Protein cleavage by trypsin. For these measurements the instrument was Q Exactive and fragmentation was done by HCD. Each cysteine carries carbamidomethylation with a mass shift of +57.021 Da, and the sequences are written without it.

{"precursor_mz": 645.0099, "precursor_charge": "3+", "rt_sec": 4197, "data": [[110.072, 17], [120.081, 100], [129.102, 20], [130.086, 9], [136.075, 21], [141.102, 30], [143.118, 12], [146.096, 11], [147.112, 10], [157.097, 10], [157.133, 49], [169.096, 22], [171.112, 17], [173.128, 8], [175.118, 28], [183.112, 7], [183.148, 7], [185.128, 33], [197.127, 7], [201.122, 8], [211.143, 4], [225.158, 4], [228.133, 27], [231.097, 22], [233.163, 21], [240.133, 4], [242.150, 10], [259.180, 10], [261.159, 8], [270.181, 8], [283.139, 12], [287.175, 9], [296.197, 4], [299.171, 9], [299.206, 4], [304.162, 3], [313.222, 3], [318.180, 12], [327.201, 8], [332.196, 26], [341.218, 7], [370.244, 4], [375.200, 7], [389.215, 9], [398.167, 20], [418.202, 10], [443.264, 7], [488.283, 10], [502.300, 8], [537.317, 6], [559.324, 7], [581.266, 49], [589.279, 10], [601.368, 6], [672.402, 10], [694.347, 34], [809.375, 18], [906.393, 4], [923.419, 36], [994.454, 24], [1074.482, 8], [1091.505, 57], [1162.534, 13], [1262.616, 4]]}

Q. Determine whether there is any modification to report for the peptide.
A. Nope.

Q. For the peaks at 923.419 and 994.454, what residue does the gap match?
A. Here the gap is 71.035, a match for alanine (A) with its residue mass of 71.037.

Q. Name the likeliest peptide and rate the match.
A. ALFIGVAVAPANDIYNER (high)

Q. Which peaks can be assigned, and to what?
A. Imm-F 120.081, int GV-CO 129.102, Imm-Y 136.075, int AP-CO 141.102, int IG-CO 143.118, int GV 157.097, a2 157.133, int AP 169.096, int IG 171.112, y1 175.118, b2 185.128, int GVA 228.133, int LF-CO 233.163, int APA 240.133, int AVA 242.150, int LF 261.159, int IGV 270.181, int PAN 283.139, y2 304.162, int FIG 318.180, int GVAV 327.201, b3 332.196, int IGVA 341.218, int PAND 398.167, y3 418.202, b5 502.300, y4 581.266, b6 601.368, b7 672.402, y5 694.347, y6 809.375, y7-NH3 906.393, y7 923.419, y8 994.454, y9-NH3 1074.482, y9 1091.505, y10 1162.534